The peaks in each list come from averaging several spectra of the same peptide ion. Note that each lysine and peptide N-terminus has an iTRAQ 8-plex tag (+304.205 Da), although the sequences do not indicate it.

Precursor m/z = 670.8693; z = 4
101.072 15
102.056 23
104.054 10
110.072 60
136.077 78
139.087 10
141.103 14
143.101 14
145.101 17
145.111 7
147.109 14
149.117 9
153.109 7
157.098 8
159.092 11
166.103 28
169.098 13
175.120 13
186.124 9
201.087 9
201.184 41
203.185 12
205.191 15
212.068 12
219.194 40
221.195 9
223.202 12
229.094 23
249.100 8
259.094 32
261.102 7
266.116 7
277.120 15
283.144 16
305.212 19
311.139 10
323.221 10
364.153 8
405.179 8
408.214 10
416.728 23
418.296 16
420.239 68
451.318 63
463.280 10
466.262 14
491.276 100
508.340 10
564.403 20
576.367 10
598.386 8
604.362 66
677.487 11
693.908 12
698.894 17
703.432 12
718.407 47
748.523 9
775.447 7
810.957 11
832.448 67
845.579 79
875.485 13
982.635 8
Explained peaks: 451.32: y1 +K; 564.40: y2 +L; 677.49: y3 +L; 748.52: y4 +A; 845.58: y5 +P; 982.64: y6 +H; 693.91: y9^2+ +FEQ; 775.45: y10^2+ +Y; 810.96: y11^2+ +A; 875.49: y12^2+ +E; 420.24: b1 +D; 491.28: b2 +A; 604.36: b3 +I; 718.41: b4 +N; 832.45: b5 +N; 463.28: a2; 576.37: a3; 141.10: PA-28 internal; 169.10: PA internal; 201.09: EA internal; 229.09: NN internal; 277.12: FE internal; 283.14: YF-28 internal; 311.14: YF internal; 364.15: EAY internal; 405.18: FEQ internal; 101.07: immonium Q; 102.06: immonium E; 110.07: immonium H; 136.08: immonium Y; 305.21: intact tag
Proposed sequence: DAINNVEAYFEQHPALLK
Match confidence: near certain
Modified residues: only the fixed ones | Monoisotopic mass: 2679.4482 Da | Matched intensity: 66% | Backbone bonds with an ion: 15 of 17 | Source protein: Low-affinity inorganic phosphate transporter PitA (pitA, P0AFJ7) | Residues: 265-282

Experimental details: This sample is of Escherichia coli origin. For these spectra the fragmentation method was HCD.